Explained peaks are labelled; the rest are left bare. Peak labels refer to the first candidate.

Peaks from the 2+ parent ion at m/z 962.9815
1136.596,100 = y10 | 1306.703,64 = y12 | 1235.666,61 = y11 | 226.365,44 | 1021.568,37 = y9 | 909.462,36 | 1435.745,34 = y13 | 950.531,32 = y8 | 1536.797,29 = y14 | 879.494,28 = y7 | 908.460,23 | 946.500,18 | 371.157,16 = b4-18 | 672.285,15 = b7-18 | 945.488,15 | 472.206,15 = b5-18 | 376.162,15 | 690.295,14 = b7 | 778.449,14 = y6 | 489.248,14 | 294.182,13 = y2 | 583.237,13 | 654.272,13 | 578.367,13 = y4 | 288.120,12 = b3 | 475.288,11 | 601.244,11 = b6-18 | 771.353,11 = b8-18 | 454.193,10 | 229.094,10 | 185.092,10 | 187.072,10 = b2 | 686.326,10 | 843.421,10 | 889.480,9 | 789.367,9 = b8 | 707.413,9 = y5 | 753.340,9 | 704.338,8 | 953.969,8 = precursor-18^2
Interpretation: GETTTEAVDAATAEK(cam)VFK - likely

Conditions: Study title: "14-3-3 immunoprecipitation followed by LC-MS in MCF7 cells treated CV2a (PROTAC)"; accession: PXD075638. Taxonomy: Homo sapiens. Sample details: strain: MCF7; material: cells; extract: pan-14-3-3 immunoprecipitation. The proteins underwent trypsin digestion. Acquisition details: instrument Orbitrap Exploris 480, fragmentation HCD.